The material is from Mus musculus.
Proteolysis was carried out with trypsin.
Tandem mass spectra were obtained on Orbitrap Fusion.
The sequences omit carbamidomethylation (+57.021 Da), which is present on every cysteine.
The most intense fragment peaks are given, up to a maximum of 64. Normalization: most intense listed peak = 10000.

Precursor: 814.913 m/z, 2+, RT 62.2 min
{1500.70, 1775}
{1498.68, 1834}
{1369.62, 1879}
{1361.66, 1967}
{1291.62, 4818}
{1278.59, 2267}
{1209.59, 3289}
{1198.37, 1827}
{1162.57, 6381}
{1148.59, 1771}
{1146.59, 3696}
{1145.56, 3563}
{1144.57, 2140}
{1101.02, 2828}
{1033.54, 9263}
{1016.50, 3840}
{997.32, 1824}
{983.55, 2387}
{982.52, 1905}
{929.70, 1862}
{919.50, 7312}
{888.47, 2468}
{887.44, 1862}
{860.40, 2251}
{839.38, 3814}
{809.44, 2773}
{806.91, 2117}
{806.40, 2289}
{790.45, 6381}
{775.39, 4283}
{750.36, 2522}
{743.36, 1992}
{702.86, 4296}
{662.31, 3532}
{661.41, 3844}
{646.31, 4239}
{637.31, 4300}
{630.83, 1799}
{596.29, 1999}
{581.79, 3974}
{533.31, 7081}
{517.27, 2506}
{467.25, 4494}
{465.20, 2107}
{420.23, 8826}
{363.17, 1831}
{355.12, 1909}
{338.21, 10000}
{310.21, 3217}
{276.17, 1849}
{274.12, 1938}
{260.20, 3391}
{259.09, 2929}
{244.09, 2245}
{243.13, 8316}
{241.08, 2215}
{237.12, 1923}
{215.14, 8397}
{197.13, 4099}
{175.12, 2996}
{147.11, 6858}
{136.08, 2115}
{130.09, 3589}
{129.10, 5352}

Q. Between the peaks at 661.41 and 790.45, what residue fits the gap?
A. gap=129.04; residue=glutamate (E); residue mass=129.04

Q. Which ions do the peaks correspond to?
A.
y1 +K 147.11
y2 +I 260.20
y3 +C 420.23
y4 +L 533.31
y5 +K 661.41
y6 +E 790.45
y7 +E 919.50
y8 +N 1033.54
y8(2+) 517.27
y9 +E 1162.57
y9(2+) 581.79
y10 +E 1291.62
y10(2+) 646.31
y11(2+) +L 702.86
b3 +[Gln->pyro-Glu]-QLL 338.21
b4 +E 467.25
b5 +E 596.29
b7 +NE 839.38
b10 +EKL 1209.59
b11 +C 1369.62
y1-H2O 129.10
y1-NH3 130.09
y8-NH3 1016.50
y9-H2O 1144.57
y9-NH3 1145.56
y10-H2O(2+) 637.31
a2 197.13
a3 310.21
precursor-NH3(2+) 806.40
internal LE-CO 215.14
internal EE-H2O 241.08
internal LE 243.13
internal EN 244.09
internal EE 259.09
internal LC 274.12

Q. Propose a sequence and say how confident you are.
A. [Gln->pyro-Glu]-QLLEENEEKLCIK
Probability: 99%

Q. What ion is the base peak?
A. Identity of m/z 338.21: b3 - the first 3 residues (QLL), charge 1+.

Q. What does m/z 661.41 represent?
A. That's y5 at m/z 661.41, in other words the last 5 residues (KLCIK), charge 1+.

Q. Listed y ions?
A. y1, y2, y3, y4, y5, y6, y7, y8, y9, y10 and y11.